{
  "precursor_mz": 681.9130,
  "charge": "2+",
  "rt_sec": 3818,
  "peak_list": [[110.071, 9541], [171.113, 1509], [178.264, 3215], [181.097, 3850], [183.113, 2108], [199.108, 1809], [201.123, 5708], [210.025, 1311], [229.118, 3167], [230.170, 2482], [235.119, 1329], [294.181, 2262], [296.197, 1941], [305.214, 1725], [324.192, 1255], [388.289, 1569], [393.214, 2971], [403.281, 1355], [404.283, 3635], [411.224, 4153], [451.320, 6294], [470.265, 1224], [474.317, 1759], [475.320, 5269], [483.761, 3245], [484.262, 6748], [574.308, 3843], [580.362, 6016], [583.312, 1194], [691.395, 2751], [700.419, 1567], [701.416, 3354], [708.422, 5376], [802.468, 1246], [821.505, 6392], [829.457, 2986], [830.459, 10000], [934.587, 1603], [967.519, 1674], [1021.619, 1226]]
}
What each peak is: y1 +K[+304.2071] 451.320; y2 +E 580.362; y3 +Q 708.422; y4 +L 821.505; y5 +L 934.587; y6 +S 1021.619; b2 +EV 229.118; y3-NH3 691.395; b3-H2O 324.192; b4-H2O 411.224; a2 201.123; tag ion 305.214
Best match: EVLSLLQEK[+304.2071]
P(correct): 0.99
Chemical formula: C55[13C]7H108N12[15N]2O19
Calculated mass: 1361.8091 Da
Precursor error: +1.7 ppm
Explained intensity: 35%
Bonds covered: 7 of 8
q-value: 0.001
From protein: Monofunctional C1-tetrahydrofolate synthase, mitochondrial (Mthfd1l, Q3V3R1)
Residues: 83-91
Organism: Mus musculus

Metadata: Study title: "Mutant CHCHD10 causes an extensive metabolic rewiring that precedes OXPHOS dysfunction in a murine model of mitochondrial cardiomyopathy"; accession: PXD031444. The specimen is from Mus musculus. Recorded for this sample: material: heart. The protease here was trypsin. Fragmentation: HCD; instrument: Orbitrap Fusion Lumos.